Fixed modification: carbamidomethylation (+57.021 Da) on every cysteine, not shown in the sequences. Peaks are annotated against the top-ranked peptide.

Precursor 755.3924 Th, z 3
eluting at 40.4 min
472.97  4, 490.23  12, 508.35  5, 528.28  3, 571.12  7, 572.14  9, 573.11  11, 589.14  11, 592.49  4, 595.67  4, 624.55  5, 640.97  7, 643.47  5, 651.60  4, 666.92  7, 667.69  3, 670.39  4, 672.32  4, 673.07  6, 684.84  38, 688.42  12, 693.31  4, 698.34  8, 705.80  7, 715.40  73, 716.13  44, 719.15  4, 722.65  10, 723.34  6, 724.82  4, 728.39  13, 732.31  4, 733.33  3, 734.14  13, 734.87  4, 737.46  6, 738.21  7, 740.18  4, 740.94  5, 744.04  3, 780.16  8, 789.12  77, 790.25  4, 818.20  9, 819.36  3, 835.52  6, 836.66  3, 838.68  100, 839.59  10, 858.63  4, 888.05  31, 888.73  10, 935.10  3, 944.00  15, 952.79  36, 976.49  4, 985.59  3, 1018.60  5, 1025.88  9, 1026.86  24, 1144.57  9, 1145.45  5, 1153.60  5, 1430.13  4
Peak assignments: y14++ = 838.68; y13++ = 789.12; y12++ = 715.40; y17+++ = 684.84; y16++ = 952.79; y15++ = 888.05; y16-NH3++ or y16-H2O++ = 944.00; b6 = 688.42; b4 = 490.23; y9++ = 573.11; b5 = 589.14; y18+++ = 722.65; b5-NH3 = 572.14; y9 = 1144.57; y17++ = 1025.88; y11++ = 666.92; b7 = 835.52; y9 13C = 1145.45; b6-H2O = 670.39; y7 = 976.49; b7 13C = 836.66
Assignment: VNM(ox)EVVFPSTPAQYFHLLR (0.99)
Mods: oxidation on M3
Elemental formula: C105H158N26O28S
Calculated mass: 2263.1460 Da
Precursor error: +4.2 ppm
Intensity explained: 63%
Bonds covered: 10 of 18
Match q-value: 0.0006
Species: Trypanosoma brucei
Stretches of unproven order: S9-T10, P11-A12, Q13-R19

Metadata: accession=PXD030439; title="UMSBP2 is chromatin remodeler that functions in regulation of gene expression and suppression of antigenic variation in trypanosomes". The sample was sourced from Trypanosoma brucei. The sample: material: cell lysate; treatment: affinity pull-down with TbUMSBP2 bait; extract: high-salt eluate, SDS-PAGE gel band, tryptic digest. Proteins were proteolysed with trypsin. The instrument was LTQ Orbitrap, and the fragmentation method was CID. Low-resolution MS/MS; allow 0.5 m/z on fragment masses.